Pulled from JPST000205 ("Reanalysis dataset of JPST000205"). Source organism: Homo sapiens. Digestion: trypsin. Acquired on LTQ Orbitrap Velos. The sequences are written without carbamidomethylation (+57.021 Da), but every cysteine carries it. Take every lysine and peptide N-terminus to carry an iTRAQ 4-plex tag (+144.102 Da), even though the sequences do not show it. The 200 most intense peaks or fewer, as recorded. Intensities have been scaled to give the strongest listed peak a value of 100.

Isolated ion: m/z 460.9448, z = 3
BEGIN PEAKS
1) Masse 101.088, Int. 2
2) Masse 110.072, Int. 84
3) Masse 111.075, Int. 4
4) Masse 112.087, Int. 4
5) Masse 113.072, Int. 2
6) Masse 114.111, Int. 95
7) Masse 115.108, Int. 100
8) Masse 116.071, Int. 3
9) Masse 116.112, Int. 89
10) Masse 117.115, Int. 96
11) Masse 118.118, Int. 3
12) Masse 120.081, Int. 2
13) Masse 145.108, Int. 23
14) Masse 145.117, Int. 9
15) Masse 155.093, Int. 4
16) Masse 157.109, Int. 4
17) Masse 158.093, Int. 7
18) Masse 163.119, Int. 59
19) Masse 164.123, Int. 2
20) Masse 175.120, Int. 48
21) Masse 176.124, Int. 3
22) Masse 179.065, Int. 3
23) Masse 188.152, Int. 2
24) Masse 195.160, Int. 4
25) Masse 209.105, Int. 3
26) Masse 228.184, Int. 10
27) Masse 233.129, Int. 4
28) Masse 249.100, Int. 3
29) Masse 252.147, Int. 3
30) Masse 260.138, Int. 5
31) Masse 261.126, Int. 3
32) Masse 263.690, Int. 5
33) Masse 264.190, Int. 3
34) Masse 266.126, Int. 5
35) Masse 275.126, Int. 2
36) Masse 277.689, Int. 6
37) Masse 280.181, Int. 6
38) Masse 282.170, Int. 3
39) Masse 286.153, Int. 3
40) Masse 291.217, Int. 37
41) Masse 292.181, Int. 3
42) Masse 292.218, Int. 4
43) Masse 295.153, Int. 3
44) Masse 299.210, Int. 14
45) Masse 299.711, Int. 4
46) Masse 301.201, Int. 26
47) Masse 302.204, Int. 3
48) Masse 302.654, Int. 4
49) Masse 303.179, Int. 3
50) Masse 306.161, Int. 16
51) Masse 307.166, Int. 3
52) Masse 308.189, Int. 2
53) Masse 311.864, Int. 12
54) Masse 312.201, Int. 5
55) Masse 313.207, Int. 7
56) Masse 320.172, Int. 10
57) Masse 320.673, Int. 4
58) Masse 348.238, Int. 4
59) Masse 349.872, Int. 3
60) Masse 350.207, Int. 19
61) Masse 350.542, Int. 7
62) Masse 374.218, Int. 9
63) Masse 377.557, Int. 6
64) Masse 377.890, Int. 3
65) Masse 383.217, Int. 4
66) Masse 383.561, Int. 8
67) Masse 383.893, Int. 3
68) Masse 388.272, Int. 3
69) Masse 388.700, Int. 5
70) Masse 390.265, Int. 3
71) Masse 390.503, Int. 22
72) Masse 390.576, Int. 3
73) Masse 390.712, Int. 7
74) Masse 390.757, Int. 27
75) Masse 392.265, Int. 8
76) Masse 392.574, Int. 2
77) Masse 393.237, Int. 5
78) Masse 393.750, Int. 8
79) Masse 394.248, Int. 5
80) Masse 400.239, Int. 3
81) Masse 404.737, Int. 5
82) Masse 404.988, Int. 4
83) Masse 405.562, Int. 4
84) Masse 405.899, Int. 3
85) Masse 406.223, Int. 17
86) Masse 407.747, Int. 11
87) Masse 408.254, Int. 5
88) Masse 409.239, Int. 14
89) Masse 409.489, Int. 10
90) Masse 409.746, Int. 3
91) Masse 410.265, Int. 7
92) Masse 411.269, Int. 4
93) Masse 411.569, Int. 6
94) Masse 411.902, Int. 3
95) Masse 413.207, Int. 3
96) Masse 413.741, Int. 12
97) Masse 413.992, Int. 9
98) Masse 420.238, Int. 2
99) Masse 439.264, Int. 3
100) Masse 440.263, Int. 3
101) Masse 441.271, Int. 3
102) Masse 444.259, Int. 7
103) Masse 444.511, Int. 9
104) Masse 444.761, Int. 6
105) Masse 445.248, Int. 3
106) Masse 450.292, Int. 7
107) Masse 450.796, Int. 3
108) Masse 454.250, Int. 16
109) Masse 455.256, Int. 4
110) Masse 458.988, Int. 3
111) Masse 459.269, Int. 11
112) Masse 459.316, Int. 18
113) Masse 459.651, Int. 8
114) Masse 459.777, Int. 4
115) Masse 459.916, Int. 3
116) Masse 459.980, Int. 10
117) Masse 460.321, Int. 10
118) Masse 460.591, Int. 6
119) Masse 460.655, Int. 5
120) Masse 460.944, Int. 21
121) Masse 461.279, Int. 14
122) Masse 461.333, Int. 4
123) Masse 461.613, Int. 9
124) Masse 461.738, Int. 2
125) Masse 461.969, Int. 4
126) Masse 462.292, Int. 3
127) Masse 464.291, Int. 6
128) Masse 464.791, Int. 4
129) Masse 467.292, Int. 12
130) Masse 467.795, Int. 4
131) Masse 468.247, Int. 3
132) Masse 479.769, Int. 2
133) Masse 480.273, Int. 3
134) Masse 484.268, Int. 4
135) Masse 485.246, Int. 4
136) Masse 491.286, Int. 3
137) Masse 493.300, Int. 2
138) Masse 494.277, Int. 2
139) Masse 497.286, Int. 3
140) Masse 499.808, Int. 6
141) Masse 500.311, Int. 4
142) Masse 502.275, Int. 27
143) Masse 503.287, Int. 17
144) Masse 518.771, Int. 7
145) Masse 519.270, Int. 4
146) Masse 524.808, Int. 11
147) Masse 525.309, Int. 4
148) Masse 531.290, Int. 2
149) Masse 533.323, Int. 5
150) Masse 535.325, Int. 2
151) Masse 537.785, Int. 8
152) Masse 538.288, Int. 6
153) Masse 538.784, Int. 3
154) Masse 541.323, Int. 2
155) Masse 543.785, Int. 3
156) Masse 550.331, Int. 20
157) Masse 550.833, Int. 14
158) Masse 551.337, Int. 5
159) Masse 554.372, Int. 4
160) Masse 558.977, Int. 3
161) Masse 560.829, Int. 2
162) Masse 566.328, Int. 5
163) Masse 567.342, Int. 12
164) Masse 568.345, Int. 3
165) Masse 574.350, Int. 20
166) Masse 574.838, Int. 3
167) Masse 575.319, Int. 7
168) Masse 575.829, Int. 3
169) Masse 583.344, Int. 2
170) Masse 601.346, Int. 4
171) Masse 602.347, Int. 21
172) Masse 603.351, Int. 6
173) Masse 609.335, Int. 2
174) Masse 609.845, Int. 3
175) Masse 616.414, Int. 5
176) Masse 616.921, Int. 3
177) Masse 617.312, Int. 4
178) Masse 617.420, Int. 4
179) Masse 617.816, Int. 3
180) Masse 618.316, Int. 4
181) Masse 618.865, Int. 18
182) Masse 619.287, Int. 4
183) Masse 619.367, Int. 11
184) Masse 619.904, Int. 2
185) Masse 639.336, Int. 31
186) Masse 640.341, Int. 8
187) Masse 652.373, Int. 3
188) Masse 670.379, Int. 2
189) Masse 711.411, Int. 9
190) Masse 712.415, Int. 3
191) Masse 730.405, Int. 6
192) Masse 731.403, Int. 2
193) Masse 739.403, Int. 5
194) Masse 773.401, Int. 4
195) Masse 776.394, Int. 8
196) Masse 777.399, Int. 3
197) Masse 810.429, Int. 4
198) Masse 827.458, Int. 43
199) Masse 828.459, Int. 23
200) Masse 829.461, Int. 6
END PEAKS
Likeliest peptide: HKPYLAAHR [90%]
Calculated mass: 1379.8030 Da
Precursor mass error: +6.9 ppm
Share of listed intensity explained: 42%
Bond coverage: 8 of 8
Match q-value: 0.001
Source protein: DNA-binding protein REPIN1 (REPIN1, Q9BWE0)
Protein's organism: Homo sapiens
Order not fixed by the main ion series: none
Fragment matches: 110.072: imm(H); 111.075: imm(H) M+1; 112.087: imm(R-NH3); 114.111: reporter; 115.108: reporter; 116.112: reporter; 117.115: reporter; 118.118: reporter M+1; 157.109: y1-H2O; 158.093: y1-NH3; 175.120: y1; 176.124: y1 M+1; 277.689: b2^2; 282.170: b1; 295.153: y2-NH3; 383.217: y3; 407.747: b4^2; 445.248: internal-PYLA; 454.250: y4; 455.256: y4 M+1; 460.944: prec^3; 461.279: prec^3 M+1; 461.613: prec^3 M+2; 464.291: b5^2; 464.791: b5^2 M+1; 499.808: b6^2; 500.311: b6^2 M+1; 533.323: internal-KPY; 535.325: b7^2; 550.331: y8^2; 550.833: y8^2 M+1; 551.337: y8^2 M+2; 554.372: b2; 567.342: y5; 568.345: y5 M+1; 730.405: y6; 731.403: y6 M+1; 810.429: y7-NH3; 827.458: y7; 828.459: y7 M+1; 829.461: y7 M+2